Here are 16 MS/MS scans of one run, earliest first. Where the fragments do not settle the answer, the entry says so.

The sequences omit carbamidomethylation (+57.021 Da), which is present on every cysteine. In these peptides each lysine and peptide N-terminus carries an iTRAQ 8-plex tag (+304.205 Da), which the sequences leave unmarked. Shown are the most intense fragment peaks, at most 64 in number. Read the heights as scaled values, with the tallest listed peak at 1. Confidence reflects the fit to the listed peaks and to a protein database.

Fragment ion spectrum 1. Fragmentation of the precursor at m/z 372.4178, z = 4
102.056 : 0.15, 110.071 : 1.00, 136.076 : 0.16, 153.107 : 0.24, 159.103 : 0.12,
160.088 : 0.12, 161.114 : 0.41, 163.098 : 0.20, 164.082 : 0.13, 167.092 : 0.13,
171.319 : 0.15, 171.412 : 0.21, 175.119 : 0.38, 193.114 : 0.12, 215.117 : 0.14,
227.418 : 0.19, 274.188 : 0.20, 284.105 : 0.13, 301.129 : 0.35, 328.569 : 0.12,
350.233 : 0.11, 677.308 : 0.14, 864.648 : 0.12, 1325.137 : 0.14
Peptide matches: none found

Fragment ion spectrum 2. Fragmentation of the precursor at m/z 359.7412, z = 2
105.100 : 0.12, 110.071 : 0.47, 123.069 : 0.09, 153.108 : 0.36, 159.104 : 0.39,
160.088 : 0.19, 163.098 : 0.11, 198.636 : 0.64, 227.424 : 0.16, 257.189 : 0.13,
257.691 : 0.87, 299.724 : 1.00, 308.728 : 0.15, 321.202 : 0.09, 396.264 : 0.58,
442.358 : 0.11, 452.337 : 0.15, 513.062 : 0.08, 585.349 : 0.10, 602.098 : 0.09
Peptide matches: unidentified

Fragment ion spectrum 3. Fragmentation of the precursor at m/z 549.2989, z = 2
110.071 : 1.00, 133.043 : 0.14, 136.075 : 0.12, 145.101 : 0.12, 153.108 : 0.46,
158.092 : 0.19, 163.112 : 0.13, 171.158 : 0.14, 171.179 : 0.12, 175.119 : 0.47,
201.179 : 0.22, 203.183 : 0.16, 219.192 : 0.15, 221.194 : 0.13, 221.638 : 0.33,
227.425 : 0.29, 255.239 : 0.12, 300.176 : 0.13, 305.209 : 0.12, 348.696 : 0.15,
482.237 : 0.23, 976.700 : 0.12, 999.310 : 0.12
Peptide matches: no confident match

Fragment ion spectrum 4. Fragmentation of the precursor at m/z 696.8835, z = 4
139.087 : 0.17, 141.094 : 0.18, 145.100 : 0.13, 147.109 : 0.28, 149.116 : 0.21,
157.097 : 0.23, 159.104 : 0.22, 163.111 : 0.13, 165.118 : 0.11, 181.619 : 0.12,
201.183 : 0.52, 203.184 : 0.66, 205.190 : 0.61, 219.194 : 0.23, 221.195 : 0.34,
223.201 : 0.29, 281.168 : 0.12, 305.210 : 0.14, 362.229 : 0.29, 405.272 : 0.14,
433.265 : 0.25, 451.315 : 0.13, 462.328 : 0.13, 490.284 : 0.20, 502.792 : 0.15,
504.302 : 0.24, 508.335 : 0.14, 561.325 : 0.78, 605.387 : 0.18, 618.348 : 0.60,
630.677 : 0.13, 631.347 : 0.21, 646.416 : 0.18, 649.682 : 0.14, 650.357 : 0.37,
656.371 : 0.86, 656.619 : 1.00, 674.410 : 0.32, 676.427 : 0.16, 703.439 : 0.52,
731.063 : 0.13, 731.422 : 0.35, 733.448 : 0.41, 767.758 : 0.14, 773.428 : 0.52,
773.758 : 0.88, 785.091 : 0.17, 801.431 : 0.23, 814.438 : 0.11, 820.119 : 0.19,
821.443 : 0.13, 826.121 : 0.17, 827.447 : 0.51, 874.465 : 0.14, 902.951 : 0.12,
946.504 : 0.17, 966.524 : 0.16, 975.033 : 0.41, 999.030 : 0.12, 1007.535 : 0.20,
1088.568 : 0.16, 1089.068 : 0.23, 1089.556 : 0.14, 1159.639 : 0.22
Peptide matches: unidentified

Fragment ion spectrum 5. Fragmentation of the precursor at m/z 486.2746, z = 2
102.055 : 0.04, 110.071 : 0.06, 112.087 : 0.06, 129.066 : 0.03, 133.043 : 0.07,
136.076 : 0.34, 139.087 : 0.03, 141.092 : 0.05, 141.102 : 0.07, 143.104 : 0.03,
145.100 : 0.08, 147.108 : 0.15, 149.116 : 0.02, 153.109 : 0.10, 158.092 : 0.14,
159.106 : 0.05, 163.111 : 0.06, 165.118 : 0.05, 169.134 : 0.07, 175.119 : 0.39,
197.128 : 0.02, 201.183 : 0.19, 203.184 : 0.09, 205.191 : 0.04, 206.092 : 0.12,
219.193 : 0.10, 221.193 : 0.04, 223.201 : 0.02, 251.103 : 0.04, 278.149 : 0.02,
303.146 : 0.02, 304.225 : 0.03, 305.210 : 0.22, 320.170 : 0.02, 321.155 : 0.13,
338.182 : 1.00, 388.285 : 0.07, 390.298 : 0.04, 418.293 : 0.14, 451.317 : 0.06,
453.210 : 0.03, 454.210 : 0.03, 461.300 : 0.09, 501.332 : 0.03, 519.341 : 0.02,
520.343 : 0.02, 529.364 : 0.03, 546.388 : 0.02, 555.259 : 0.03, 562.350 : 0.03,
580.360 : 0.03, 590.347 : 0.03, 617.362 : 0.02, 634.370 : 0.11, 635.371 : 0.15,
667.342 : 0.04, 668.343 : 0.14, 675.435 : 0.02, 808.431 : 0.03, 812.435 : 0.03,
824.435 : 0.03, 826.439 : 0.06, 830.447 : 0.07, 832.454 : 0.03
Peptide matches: no peptide assigned

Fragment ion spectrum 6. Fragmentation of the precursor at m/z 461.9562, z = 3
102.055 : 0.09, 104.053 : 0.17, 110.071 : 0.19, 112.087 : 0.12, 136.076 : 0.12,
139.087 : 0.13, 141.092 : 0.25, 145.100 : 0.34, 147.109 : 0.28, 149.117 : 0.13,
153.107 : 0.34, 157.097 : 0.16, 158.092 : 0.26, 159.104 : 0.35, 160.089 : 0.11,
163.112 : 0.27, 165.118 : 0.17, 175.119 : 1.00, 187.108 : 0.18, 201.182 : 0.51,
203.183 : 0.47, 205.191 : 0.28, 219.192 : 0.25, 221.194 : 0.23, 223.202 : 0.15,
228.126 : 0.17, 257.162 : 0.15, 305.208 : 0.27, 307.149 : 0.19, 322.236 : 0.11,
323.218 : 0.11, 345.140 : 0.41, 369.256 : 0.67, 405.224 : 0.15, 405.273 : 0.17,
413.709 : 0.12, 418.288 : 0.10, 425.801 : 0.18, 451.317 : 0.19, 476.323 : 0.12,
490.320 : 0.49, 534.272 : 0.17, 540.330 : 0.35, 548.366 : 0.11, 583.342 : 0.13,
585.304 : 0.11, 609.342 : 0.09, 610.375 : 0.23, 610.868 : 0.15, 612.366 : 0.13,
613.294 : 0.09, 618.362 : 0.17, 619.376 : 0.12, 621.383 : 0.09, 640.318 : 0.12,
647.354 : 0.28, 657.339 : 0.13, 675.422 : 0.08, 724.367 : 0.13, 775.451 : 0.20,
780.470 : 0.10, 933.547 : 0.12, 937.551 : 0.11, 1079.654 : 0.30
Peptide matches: no peptide assigned

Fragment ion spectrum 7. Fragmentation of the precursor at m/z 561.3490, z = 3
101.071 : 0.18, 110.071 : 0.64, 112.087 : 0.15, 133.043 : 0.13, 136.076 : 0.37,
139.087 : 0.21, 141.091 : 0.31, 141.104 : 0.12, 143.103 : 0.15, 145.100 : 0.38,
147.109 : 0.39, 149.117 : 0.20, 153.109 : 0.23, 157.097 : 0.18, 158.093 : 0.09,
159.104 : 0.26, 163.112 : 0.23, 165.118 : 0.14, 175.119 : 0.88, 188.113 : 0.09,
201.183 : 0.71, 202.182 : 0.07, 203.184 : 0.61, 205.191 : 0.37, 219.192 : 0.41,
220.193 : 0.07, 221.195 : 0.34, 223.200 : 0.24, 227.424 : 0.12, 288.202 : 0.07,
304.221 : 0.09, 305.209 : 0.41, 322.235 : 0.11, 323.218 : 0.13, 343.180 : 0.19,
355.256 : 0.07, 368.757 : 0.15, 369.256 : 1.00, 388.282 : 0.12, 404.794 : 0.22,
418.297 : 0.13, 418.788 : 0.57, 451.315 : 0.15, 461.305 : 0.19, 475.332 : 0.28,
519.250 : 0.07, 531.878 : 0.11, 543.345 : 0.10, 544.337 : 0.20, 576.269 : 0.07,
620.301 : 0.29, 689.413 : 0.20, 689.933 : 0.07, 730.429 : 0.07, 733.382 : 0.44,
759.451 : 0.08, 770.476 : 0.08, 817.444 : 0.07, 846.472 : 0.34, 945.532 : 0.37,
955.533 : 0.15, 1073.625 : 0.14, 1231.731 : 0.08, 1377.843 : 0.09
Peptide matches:
1) KVILTTQDR (confidence 0.90)
Elemental formula: C60[13C]14H132N20[15N]2O21; Calculated monoisotopic mass: 1681.0348 Da; Matched intensity: 34%; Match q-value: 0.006
Fragment annotation: b1²⁺ (369.256); y1 (175.119); b2²⁺ (418.788); y6 (733.382); tag ion (305.209); y8 (945.532); y7 (846.472); y5 (620.301); b3²⁺ (475.332); imm. Q (101.071); imm. R-NH3 (112.087); b4²⁺ (531.878); y1-NH3 (158.093); y4 (519.250)

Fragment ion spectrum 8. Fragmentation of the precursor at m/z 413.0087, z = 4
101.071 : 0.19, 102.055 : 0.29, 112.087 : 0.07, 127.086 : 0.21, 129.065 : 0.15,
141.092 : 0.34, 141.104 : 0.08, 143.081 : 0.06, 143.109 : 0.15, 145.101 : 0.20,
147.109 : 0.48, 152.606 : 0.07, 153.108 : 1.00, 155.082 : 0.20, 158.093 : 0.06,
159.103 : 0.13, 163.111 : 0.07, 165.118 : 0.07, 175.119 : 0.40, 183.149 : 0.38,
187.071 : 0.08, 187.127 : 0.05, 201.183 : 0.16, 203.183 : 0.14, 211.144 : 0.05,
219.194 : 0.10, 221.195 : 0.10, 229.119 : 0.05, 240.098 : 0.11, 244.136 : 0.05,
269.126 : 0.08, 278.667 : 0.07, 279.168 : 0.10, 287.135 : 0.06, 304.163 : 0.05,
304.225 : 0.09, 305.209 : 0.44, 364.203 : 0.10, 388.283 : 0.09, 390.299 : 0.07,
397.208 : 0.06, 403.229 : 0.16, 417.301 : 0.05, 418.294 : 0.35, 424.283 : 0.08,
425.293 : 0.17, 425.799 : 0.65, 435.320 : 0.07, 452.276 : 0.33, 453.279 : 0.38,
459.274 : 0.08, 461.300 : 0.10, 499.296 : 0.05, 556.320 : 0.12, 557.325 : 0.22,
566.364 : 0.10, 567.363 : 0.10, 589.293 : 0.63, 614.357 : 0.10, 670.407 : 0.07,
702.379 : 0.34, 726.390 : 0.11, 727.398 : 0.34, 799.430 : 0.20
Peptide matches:
1) LKPLGEVER (confidence 0.98)
Elemental formula: C60[13C]14H129N19[15N]2O20; Calculated monoisotopic mass: 1648.0133 Da; Matched intensity: 29%; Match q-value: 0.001
Fragment annotation: b2²⁺ (425.799); y5 (589.293); y1 (175.119); b1 (418.294); y6 (702.379); imm. E (102.055); y7 (799.430); y3 (403.229); a1 (390.299); imm. R-NH3 (112.087); y2-NH3 (287.135); int(PLGE) (397.208); y1-NH3 (158.093); y2 (304.163)

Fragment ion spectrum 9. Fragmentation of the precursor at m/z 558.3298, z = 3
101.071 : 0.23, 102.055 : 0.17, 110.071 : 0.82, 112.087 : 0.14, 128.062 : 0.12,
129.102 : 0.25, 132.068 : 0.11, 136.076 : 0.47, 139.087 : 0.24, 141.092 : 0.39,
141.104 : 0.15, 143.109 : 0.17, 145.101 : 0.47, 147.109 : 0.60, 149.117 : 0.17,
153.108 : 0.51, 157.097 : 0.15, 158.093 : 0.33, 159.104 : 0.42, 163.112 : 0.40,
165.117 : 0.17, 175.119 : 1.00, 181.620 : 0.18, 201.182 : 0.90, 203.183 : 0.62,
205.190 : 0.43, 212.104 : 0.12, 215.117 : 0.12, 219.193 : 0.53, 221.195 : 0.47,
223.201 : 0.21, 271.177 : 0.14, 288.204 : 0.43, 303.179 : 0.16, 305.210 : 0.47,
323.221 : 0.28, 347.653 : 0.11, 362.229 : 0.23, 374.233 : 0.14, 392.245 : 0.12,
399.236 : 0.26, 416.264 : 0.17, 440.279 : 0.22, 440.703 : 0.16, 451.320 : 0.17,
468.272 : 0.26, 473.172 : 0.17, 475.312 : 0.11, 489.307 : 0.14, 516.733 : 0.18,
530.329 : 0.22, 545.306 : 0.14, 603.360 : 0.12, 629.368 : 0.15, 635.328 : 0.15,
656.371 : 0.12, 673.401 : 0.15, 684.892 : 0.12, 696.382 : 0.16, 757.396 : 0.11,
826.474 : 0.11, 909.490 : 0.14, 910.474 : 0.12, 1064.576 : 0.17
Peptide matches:
1) YLDKELAGR (confidence 0.85)
2) none of these (confidence 0.15)
Elemental formula: C61[13C]14H125N19[15N]2O21; Calculated monoisotopic mass: 1671.9769 Da; Matched intensity: 24%; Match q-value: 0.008
Fragment annotation: y1 (175.119); imm. Y (136.076); y1-NH3 (158.093); y4-NH3 (399.236); b1 (468.272); a1 (440.279); imm. E (102.055); y4 (416.264); b3 (696.382); y3 (303.179); b5²⁺ (629.368); imm. R-NH3 (112.087); y6²⁺ (489.307); y5 (545.306); y2-NH3 (215.117); y8²⁺ (603.360)

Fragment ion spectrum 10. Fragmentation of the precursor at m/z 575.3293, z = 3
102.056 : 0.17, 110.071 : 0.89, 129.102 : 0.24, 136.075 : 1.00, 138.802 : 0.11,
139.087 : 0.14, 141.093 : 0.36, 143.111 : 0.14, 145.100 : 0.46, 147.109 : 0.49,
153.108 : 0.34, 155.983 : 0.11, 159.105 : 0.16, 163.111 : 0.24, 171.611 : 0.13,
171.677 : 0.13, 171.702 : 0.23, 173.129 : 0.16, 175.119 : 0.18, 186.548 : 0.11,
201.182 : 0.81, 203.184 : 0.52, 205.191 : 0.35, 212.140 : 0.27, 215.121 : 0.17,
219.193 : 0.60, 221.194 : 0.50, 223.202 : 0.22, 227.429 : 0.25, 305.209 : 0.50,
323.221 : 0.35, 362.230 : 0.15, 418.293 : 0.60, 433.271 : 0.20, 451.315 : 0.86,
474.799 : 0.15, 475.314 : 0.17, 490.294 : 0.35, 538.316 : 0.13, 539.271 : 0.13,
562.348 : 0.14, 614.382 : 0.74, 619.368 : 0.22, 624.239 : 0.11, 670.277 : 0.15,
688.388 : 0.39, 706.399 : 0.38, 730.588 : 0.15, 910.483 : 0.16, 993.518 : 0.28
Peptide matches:
1) IGSGSFGTVYK (confidence 0.95)
Elemental formula: C65[13C]14H126N18[15N]2O22; Calculated monoisotopic mass: 1722.9766 Da; Matched intensity: 35%; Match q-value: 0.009
Fragment annotation: imm. Y (136.075); y1 (451.315); y2 (614.382); b1 (418.293); tag ion (305.209); b5-H2O (688.388); b5 (706.399); b8-H2O (993.518); b4 (619.368); b2 (475.314); b7 (910.483); b3 (562.348)

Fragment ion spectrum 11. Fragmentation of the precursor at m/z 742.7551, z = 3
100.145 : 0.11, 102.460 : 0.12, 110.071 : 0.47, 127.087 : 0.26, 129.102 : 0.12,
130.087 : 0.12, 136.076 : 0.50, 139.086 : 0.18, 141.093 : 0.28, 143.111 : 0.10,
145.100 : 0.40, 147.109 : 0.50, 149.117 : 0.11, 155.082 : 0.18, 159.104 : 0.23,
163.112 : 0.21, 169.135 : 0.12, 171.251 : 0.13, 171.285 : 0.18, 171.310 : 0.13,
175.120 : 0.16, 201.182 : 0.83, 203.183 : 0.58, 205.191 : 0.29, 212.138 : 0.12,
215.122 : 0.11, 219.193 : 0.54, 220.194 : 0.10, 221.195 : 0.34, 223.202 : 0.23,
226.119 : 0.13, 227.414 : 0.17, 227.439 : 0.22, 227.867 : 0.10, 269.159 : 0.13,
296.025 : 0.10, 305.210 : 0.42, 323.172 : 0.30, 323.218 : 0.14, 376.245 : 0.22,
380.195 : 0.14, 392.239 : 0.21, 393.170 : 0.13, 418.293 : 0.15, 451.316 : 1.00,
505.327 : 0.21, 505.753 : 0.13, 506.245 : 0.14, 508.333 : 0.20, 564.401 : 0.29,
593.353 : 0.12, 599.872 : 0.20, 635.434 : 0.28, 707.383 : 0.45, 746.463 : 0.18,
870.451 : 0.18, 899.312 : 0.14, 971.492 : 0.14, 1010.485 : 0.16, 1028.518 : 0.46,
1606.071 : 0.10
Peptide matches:
1) SLSDYTGPPQLQALK (confidence 0.99)
Elemental formula: C86[13C]14H164N24[15N]2O30; Calculated monoisotopic mass: 2225.2517 Da; Matched intensity: 33%; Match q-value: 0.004
Fragment annotation: y1 (451.316); imm. Y (136.076); b7 (1028.518); b4 (707.383); tag ion (305.210); int(PPQ) (323.172); y2 (564.401); y3 (635.434); b2 (505.327); b1 (392.239); y8²⁺ (599.872); b5 (870.451); y4-NH3 (746.463); b6 (971.492)

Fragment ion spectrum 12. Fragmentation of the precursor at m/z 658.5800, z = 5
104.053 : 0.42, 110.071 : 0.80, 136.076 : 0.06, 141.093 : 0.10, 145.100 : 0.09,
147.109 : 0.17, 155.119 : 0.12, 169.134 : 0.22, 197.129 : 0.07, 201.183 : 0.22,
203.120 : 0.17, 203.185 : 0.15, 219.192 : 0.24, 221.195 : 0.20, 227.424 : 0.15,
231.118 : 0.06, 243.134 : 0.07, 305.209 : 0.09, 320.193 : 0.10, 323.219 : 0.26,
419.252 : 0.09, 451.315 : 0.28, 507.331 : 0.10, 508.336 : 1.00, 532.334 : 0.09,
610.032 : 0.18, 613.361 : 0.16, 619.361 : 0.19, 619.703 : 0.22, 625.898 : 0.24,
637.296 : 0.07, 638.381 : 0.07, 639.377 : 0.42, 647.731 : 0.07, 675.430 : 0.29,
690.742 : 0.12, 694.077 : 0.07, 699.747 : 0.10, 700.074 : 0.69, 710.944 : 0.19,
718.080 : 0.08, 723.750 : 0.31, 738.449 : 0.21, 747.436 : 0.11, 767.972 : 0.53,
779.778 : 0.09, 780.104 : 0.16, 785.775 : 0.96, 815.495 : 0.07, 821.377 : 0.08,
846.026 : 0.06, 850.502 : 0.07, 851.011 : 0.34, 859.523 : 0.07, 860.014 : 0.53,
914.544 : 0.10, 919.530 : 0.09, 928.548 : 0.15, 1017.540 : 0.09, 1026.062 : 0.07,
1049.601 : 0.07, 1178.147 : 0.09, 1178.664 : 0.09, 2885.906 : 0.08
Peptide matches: no confident match

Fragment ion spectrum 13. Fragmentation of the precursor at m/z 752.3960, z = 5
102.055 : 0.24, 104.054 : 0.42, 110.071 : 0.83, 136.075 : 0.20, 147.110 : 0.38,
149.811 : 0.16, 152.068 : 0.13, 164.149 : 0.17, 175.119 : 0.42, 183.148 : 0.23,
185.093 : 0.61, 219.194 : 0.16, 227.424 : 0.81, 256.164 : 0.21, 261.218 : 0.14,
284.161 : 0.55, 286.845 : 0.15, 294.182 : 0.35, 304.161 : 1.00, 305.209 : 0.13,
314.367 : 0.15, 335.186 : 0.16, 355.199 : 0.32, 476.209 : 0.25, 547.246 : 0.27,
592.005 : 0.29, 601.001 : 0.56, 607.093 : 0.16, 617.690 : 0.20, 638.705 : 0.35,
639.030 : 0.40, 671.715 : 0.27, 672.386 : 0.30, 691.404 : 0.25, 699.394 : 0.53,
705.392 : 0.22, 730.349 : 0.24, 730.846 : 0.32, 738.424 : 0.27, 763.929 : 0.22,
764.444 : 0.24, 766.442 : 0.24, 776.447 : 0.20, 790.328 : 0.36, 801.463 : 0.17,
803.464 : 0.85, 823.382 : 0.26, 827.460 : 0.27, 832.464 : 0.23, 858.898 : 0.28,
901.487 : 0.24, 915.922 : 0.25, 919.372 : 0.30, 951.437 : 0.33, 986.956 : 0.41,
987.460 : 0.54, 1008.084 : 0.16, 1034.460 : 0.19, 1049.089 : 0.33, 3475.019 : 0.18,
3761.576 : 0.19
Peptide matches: unknown

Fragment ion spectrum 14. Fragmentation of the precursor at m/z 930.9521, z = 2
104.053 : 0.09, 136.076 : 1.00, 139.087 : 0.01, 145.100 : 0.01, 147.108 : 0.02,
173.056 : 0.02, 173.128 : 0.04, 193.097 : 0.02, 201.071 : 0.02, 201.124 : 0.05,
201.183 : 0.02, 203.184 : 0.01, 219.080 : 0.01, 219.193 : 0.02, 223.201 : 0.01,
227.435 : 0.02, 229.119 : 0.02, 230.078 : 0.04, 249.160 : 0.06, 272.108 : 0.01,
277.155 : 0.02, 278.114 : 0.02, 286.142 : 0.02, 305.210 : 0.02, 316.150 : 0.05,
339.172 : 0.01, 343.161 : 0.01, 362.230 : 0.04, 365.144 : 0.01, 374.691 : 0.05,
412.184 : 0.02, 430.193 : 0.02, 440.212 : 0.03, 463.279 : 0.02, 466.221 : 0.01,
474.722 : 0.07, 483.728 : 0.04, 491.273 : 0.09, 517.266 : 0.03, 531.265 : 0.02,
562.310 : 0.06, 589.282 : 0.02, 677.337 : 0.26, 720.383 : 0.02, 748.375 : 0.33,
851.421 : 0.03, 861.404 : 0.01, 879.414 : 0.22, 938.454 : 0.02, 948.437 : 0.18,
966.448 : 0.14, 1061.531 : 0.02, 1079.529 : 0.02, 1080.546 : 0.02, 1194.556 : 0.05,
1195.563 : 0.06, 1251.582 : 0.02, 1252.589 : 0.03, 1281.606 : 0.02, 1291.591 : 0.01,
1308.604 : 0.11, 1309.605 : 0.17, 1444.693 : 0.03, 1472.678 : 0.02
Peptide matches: no reliable match

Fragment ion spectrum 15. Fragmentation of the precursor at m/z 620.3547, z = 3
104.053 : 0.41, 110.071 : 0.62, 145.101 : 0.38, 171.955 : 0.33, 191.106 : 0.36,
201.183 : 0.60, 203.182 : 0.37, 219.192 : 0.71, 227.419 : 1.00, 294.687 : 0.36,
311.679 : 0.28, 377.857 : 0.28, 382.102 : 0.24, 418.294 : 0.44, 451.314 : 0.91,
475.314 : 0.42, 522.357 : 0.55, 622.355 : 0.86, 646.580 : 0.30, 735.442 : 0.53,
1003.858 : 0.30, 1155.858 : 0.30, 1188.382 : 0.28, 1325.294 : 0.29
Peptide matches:
1) LGM[+15.9949]LMETIQAK (confidence 0.85)
2) none of these (confidence 0.15)
Elemental formula: C67[13C]14H143N19[15N]2O23S2; Calculated monoisotopic mass: 1858.0518 Da; Matched intensity: 37%; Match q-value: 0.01
Fragment annotation: y1 (451.314); b3 (622.355); y2 (522.357); b4 (735.442); b1 (418.294); b2 (475.314); imm. M (104.053)

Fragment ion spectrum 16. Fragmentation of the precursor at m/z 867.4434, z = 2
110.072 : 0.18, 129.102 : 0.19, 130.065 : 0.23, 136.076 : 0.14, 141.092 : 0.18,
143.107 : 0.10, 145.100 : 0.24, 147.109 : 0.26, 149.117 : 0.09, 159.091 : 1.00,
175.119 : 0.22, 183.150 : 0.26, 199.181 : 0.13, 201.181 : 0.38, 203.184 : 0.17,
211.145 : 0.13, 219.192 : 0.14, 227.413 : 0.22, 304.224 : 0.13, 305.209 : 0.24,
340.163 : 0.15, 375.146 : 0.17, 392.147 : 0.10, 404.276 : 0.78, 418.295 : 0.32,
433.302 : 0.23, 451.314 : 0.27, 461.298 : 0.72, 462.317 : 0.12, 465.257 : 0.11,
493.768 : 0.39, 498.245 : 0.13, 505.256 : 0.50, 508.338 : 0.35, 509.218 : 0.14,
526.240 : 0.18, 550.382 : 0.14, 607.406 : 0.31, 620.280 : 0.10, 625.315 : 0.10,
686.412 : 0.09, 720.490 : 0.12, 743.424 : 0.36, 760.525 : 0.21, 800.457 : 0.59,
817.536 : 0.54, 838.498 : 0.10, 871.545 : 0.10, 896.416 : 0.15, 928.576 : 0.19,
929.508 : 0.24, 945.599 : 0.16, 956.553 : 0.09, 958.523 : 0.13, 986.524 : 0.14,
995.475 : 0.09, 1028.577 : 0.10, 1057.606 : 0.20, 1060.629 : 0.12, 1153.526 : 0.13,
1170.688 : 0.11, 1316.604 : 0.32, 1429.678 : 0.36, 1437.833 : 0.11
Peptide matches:
1) LYSAVFEDICGR (confidence 0.90)
Elemental formula: C70[13C]7H120N19[15N]O23S; Calculated monoisotopic mass: 1732.8761 Da; Matched intensity: 14%; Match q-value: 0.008
Fragment annotation: y4 (505.256); b1 (418.295); y11 (1316.604); y1 (175.119); y3-NH3 (375.146); imm. Y (136.076); y10 (1153.526); b5 (838.498); y5 (620.280); y8 (995.475)

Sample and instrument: The specimen is from Capra hircus. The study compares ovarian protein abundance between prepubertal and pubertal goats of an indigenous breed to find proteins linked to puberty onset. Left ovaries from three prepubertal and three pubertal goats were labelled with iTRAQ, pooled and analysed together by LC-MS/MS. Proteins were digested with trypsin. The instrument used was Q Exactive HF.